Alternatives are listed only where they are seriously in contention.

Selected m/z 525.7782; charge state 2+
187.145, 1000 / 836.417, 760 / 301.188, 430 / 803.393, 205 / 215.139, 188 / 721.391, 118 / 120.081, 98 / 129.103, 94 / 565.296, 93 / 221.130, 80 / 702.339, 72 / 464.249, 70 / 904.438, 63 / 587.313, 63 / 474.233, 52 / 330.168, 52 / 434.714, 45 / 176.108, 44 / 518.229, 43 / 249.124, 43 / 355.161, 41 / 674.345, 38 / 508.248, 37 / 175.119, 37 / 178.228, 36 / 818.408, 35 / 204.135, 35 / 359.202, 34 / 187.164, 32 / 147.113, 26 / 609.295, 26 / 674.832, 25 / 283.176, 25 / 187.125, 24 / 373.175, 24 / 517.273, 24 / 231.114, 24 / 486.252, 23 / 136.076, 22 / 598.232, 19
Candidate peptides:
- TIDGVTYPGK [confident, 99%]
Mods: none | Matched intensity: 75% | Bonds covered: 7 of 9 | Termini: one end was not made by the enzyme
Ions assigned:
147.113 y_1+
204.135 y_2+
301.188 y_3+
464.249 y_4+
565.296 y_5+
721.391 y_7+
836.417 y_8+
215.139 b_2+
330.168 b_3+
486.252 b_5+
587.313 b_6+
904.438 b_9+
129.103 y_1-H2O+
283.176 y_3-H2O+
818.408 y_8-H2O+
187.145 a_2+
517.273 p-NH3++
373.175 int. DGVT
136.076 Imm-Y

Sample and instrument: Enzyme: trypsin. Setup: Orbitrap Fusion Lumos, HCD.